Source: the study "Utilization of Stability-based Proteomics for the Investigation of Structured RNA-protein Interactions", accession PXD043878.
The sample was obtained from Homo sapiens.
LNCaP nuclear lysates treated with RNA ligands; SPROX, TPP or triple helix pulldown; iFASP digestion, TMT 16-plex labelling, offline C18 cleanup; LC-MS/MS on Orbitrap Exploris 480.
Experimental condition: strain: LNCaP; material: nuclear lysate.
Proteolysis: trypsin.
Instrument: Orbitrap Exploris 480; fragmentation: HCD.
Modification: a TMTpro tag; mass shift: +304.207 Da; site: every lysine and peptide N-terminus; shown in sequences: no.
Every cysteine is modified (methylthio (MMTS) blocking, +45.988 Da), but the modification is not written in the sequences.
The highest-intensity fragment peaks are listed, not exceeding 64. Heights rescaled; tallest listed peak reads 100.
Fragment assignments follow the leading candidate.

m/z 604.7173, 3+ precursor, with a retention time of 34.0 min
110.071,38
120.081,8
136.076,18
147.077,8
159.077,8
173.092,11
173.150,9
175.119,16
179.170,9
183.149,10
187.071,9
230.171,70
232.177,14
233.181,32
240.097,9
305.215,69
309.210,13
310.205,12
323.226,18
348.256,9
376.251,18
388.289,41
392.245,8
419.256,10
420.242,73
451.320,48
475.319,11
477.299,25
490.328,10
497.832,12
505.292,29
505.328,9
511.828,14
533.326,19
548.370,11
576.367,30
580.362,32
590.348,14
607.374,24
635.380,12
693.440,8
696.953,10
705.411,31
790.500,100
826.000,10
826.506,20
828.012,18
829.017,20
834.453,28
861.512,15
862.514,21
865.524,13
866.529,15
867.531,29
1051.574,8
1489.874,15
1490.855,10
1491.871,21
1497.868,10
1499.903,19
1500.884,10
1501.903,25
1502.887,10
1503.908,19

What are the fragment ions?
y1 +K at 451.320 | y2 +E at 580.362 | y3 +I at 693.440 | y4 +P at 790.500 | y7²⁺ +IGK at 696.953 | b1 +D at 420.242 | b2 +I at 533.326 | b3 +G at 590.348 | b4²⁺ +K at 511.828 | a1 at 392.245 | a2 at 505.328 | whole tag at 305.215

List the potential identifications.
DIGKPIEK
Estimated confidence: 99%

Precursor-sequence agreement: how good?
A theoretical m/z of 604.7185 puts the error at -2.1 ppm.

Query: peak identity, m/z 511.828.
At m/z 511.828 the ion is b4²⁺, which denotes the first 4 residues (DIGK), charge 2+.

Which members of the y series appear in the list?
y1, y2, y3, y4 and y7.